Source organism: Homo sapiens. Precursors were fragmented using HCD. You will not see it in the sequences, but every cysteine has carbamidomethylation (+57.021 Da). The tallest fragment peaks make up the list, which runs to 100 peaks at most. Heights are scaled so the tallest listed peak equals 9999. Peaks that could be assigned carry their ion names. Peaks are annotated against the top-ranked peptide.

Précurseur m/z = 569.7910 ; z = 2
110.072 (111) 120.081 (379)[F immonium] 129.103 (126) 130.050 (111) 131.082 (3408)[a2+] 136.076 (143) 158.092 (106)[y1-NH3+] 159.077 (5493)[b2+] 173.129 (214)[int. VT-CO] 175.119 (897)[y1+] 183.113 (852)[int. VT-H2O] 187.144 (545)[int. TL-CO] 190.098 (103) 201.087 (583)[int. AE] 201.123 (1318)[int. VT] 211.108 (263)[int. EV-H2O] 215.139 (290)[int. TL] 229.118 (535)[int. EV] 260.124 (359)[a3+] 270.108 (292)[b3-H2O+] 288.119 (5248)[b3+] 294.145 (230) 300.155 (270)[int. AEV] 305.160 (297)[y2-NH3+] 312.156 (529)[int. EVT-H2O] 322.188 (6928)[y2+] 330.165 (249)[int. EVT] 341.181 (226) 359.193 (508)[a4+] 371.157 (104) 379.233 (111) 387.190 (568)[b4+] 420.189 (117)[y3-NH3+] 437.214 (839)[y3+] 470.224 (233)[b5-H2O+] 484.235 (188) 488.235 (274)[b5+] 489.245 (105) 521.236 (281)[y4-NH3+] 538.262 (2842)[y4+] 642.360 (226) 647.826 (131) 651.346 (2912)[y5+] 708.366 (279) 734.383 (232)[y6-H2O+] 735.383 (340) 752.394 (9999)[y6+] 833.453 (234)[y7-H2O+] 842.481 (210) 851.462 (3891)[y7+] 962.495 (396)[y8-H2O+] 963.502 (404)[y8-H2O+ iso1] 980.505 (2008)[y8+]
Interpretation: SAEVTLTDFR
Confidence in the match: 99%
Mods: none | Molecular formula: C49H79N13O18 | Calculated mass: 1137.5666 Da | Bond coverage: 8 of 9 | Protein: Thrombospondin-3 (THBS3, P49746) | Location: 718-727 | Organism: Homo sapiens | Neutral mass: 1137.567 Da